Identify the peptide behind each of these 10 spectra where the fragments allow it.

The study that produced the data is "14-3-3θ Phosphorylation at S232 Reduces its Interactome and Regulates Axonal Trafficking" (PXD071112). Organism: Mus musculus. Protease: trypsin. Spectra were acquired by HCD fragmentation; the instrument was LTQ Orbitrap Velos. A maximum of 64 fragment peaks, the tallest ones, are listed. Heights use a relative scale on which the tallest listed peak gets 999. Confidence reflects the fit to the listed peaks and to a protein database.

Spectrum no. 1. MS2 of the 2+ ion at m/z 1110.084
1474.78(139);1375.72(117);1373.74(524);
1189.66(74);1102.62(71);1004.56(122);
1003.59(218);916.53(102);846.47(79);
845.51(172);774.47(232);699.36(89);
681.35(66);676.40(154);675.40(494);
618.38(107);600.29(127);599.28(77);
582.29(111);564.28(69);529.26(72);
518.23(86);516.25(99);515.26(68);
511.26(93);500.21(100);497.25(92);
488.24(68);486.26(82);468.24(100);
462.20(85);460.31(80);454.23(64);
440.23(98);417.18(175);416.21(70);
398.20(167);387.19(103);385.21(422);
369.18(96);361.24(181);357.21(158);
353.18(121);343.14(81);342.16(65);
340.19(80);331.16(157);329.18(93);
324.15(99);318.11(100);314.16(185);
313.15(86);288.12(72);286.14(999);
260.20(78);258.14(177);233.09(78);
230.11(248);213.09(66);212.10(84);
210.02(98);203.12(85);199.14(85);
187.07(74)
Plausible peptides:
- ADVVMTQTPSSVSAAVGGTVTIK: 75%
What each peak is: [(286.14, "b3"), (675.40, "y7"), (385.21, "b4"), (230.11, "TQ internal"), (774.47, "y8"), (1003.59, "y11"), (361.24, "y3"), (258.14, "a3"), (845.51, "y9"), (357.21, "a4"), (331.16, "TQT internal"), (618.38, "y6"), (916.53, "y10"), (516.25, "b5"), (329.18, "VSAA internal"), (313.15, "TQT-H2O internal"), (462.20, "MTQT internal"), (199.14, "VV internal"), (212.10, "TQ-H2O internal"), (460.31, "y4"), (233.09, "MT internal"), (260.20, "y2"), (599.28, "b6-H2O"), (187.07, "b2"), (1189.66, "y13"), (529.26, "PSSVSA internal")]

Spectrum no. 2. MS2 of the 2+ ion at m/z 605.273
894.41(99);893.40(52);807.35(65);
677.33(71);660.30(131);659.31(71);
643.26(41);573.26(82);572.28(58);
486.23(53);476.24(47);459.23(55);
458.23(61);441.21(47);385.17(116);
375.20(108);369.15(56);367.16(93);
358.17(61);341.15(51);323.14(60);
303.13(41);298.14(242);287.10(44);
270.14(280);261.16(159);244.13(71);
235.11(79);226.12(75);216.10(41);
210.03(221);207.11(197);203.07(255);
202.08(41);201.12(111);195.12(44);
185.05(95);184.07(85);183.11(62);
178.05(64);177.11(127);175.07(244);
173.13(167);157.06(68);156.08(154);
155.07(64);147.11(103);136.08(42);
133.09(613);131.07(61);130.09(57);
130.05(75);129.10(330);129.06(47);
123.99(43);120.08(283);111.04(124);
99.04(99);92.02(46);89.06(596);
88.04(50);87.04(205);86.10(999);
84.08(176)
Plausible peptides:
- DSLSFSNTN(-nh3)NK: 35%
- DSLSFSN(-nh3)TNNK: 30%
- DSLSFSNTNN(-nh3)K: 5%
What each peak is (top candidate): [(86.10, "imm L/I"), (129.10, "y1-H2O"), (120.08, "imm F"), (203.07, "b2"), (175.07, "a2"), (298.14, "b3-H2O"), (84.08, "imm K-NH3"), (261.16, "y2"), (660.30, "y6"), (385.17, "b4-H2O"), (147.11, "y1"), (894.41, "y8"), (185.05, "b2-H2O"), (573.26, "y5"), (244.13, "y2-NH3"), (807.35, "y7"), (358.17, "y3"), (130.09, "y1-NH3"), (459.23, "y4"), (341.15, "y3-NH3"), (88.04, "a1"), (441.21, "y4-H2O"), (643.26, "y6-NH3")]

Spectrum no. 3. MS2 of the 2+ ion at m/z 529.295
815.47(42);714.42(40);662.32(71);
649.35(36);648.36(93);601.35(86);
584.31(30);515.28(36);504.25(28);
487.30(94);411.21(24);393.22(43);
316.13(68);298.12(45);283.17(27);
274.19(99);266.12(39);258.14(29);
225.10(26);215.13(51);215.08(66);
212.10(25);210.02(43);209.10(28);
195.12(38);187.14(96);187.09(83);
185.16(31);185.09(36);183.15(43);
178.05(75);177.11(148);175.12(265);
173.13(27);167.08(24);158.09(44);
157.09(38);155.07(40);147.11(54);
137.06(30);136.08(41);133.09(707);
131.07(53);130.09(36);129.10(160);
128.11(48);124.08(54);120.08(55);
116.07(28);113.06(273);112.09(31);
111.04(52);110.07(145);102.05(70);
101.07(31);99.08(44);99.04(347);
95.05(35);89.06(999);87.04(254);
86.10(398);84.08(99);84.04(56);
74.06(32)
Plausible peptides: not identified

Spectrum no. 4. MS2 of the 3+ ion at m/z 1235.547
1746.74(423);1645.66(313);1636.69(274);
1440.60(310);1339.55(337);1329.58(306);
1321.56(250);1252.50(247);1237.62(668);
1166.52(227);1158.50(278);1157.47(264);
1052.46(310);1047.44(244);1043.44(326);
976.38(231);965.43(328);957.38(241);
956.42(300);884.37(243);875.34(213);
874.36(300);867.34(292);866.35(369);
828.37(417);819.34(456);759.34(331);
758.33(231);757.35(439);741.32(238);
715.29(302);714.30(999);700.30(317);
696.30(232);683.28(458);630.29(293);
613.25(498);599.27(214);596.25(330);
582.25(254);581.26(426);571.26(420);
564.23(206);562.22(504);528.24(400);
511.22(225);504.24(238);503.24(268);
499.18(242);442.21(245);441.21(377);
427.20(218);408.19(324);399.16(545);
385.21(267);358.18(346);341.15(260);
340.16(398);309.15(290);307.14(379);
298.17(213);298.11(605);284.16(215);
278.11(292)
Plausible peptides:
- TPQNSADC(cam)TYNLSSTLTLTSTQYNSHKEYTC(triox)K: 40%
What each peak is: [(714.30, "b7"), (298.11, "y2"), (399.16, "y3"), (562.22, "y4"), (581.26, "b6-H2O"), (528.24, "b5"), (340.16, "PQN internal"), (441.21, "b4"), (1043.44, "y8"), (956.42, "y7"), (309.15, "b3-H2O"), (1636.69, "y13"), (582.25, "b6-NH3"), (1252.50, "b11"), (957.38, "b9-H2O"), (696.30, "b7-H2O"), (511.22, "b5-NH3"), (599.27, "b6")]

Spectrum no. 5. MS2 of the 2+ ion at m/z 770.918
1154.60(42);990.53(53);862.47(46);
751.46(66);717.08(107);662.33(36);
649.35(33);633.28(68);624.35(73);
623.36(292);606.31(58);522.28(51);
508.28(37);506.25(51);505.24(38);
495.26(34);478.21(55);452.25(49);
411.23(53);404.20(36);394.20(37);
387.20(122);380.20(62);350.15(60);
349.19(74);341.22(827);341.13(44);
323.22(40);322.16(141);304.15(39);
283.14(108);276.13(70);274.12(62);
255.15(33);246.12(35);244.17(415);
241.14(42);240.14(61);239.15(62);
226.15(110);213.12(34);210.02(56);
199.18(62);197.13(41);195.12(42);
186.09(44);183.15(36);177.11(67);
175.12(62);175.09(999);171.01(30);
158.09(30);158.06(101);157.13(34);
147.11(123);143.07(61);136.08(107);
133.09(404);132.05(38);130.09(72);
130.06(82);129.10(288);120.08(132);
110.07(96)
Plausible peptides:
- LSWFQQKPGQPPK: 65%
- LAW(ox)FQQKPGQPPK: 15%
What each peak is (top candidate): [(341.22, "y3"), (244.17, "y2"), (623.36, "y6"), (129.10, "y1-H2O"), (120.08, "imm F"), (147.11, "y1"), (387.20, "b3"), (226.15, "y2-H2O"), (283.14, "PGQ internal"), (130.09, "y1-NH3"), (380.20, "PGQP internal"), (606.31, "y6-NH3"), (990.53, "y9-NH3"), (452.25, "y4-NH3"), (862.47, "y8-NH3"), (508.28, "b8(2+)"), (662.33, "b5"), (649.35, "b11(2+)")]

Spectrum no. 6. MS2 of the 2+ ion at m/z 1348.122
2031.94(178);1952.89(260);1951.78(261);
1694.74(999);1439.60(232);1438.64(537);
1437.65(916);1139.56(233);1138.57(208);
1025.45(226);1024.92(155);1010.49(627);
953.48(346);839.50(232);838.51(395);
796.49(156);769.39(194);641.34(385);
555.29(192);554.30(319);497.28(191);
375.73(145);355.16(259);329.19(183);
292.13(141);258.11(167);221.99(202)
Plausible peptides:
- GFSGLQGPP(ox)GSP(ox)GSP(ox)GEQGPSGASGPAGPR: 35%
What each peak is: [(1437.65, "y16"), (1010.49, "y12"), (641.34, "y7"), (953.48, "y11"), (554.30, "y6"), (355.16, "PP(ox)GS internal"), (1138.57, "y13"), (769.39, "y9"), (497.28, "y5"), (329.19, "y3"), (258.11, "EQ internal"), (292.13, "b3")]

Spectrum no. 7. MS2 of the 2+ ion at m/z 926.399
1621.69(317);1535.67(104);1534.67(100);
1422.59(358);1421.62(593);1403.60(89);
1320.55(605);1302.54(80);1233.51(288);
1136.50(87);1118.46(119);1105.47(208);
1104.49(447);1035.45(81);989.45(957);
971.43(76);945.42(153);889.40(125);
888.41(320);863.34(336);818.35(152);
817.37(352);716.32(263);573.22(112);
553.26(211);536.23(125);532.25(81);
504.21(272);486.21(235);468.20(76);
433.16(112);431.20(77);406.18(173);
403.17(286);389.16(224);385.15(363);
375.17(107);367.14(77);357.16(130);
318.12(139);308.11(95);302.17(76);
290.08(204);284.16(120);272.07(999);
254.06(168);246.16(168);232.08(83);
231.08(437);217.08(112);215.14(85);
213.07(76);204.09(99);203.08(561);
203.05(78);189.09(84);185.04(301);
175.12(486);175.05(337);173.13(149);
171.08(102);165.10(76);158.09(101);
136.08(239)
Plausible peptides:
- VDCLTEQCTAHEEFAR: 25%
What each peak is: [(1320.55, "y11"), (1421.62, "y12"), (175.12, "y1"), (246.16, "y2"), (318.12, "b3"), (1535.67, "y13+i"), (158.09, "y1-NH3"), (1534.67, "y13"), (1403.60, "y12-H2O"), (532.25, "b5"), (1302.54, "y11-H2O"), (431.20, "b4")]

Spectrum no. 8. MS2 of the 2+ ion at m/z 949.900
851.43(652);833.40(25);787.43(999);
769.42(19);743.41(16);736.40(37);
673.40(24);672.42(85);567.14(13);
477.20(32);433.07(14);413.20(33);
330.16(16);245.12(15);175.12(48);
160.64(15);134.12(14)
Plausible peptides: no peptide assigned

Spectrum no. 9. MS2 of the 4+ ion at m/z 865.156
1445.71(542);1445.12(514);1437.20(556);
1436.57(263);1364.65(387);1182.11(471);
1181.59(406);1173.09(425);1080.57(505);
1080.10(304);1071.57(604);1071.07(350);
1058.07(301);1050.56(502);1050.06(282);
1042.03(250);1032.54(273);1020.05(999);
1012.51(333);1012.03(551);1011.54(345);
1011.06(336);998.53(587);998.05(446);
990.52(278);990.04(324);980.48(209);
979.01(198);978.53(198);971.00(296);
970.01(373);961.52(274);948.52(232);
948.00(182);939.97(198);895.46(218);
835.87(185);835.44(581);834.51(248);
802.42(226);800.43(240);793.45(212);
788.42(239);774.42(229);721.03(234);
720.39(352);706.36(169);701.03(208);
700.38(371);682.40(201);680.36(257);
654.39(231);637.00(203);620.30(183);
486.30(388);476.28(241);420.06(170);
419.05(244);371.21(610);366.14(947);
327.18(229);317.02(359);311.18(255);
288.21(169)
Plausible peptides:
- ESTFLDEGPN(deam)EQEITPLQHTPRSPWASDFK: 25%
- ESTFLDEGPNEQEITPLQ(deam)HTPRSPWASDFK: 5%
- ESTFLDEGPNEQ(deam)EITPLQHTPRSPWASDFK: 5%
What each peak is (top candidate): [(835.44, "y14(2+)"), (1437.20, "b25-H2O(2+)")]

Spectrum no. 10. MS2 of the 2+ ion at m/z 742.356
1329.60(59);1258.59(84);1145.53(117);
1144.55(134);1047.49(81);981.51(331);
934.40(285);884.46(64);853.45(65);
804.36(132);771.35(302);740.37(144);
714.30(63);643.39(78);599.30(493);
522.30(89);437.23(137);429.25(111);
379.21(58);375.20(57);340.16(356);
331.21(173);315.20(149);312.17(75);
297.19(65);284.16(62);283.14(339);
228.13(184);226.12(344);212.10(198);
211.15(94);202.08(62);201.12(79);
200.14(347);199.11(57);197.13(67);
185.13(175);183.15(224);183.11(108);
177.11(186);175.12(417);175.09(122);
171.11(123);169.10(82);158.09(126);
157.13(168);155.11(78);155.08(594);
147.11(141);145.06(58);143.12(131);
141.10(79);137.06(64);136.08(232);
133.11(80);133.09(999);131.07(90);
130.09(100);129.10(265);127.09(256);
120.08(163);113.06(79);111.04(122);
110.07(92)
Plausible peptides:
- (+26)-AGAGGPLYGDGYGFR: 90%
Species: Mus musculus
What each peak is: [(155.08, "b2"), (599.30, "y5"), (175.12, "y1"), (340.16, "b5"), (226.12, "b3"), (283.14, "b4"), (771.35, "y7"), (934.40, "y8"), (127.09, "a2"), (136.08, "imm Y"), (212.10, "GGP internal"), (120.08, "imm F"), (1144.55, "y10"), (158.09, "y1-NH3"), (1258.59, "y12"), (1047.49, "y9"), (312.17, "a5"), (1329.60, "y13"), (379.21, "y3")]